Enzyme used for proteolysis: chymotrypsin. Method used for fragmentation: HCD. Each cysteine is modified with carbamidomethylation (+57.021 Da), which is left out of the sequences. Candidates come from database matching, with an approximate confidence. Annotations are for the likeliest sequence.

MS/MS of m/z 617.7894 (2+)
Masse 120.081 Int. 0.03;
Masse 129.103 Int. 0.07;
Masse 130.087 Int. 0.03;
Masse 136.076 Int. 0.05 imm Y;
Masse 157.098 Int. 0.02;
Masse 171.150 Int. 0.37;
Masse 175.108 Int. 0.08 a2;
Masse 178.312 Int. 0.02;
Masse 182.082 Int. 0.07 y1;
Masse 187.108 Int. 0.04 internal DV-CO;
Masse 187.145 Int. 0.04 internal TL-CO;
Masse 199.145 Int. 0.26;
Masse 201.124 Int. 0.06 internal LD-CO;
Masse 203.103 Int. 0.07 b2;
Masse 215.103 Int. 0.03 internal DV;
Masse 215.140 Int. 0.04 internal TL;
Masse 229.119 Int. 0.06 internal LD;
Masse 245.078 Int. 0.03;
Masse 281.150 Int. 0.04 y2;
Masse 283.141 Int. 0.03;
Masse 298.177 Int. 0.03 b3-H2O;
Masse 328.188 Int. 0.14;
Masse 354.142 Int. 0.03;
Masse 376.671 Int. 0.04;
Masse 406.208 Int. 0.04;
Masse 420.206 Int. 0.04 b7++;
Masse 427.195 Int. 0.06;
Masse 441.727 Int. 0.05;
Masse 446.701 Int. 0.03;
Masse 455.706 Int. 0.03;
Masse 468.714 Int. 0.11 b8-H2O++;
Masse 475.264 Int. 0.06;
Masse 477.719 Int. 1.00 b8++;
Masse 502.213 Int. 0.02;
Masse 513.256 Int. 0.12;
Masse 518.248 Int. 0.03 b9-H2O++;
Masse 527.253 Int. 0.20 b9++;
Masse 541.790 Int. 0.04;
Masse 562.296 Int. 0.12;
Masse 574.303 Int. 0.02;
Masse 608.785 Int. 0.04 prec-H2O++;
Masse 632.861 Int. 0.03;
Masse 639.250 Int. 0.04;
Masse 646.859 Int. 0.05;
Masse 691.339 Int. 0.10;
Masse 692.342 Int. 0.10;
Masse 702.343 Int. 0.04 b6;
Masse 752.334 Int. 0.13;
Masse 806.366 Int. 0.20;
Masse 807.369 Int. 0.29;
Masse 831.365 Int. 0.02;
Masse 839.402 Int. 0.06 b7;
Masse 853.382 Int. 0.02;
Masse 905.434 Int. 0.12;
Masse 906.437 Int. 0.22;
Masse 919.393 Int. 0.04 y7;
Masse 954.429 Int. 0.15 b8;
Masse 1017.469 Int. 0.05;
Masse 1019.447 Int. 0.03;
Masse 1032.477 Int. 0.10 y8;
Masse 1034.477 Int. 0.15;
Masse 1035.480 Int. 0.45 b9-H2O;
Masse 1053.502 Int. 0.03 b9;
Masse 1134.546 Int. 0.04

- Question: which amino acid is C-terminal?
  Y (tyrosine).

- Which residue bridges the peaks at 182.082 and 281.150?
  A difference of 99.068 is observed; it matches valine (V), residue mass 99.068.

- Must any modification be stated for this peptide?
  No reportable modification.

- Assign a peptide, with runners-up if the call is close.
  TTLDRDHDVY (confident)

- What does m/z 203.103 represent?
  That peak, m/z 203.103, is b2: the first 2 residues (TT), charge 1+.